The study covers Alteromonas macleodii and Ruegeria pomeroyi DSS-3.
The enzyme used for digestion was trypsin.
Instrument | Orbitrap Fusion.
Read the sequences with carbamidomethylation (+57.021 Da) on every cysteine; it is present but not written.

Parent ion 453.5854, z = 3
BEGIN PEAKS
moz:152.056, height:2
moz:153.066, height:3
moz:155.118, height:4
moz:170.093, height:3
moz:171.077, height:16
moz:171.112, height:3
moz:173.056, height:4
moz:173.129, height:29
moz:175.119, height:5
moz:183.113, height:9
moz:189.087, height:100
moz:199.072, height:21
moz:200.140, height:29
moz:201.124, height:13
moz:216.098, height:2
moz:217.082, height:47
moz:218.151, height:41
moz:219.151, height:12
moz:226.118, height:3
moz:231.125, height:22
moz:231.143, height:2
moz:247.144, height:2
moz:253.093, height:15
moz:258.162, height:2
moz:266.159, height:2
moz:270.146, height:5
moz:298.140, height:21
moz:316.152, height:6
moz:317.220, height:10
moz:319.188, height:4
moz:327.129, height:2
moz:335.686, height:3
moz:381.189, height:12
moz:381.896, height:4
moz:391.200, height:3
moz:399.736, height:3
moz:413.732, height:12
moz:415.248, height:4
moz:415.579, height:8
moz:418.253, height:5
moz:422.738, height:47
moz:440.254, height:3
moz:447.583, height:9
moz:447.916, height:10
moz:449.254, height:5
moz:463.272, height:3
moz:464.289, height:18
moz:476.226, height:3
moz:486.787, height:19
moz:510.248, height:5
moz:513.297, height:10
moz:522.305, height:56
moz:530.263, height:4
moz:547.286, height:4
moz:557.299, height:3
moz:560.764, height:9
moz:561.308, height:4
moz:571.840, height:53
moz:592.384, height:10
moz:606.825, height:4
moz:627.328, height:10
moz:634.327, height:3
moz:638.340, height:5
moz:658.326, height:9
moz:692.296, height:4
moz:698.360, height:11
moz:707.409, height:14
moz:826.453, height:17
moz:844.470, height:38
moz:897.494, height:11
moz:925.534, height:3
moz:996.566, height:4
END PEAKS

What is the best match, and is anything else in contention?
1. DTVAKHDKFVAK [confident]

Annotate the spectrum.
{"171.112": "internal VA", "189.087": "a2", "199.072": "b2-H2O", "200.140": "y2-H2O", "201.124": "y2-NH3", "217.082": "b2", "218.151": "y2", "219.151": "internal FV-CO", "247.144": "internal FV", "253.093": "internal HD", "298.140": "b3-H2O", "316.152": "b3", "317.220": "y3", "381.189": "internal KHD", "391.200": "internal DKF", "413.732": "y7-H2O^2+", "415.248": "y11^3+", "422.738": "y7^2+", "447.583": "precursor-H2O^3+", "447.916": "precursor-NH3^3+", "464.289": "y4", "486.787": "y8^2+", "513.297": "y9-H2O^2+", "522.305": "y9^2+", "571.840": "y10^2+", "592.384": "y5", "606.825": "b11^2+", "634.327": "b6-H2O", "707.409": "y6", "826.453": "y7-H2O", "844.470": "y7"}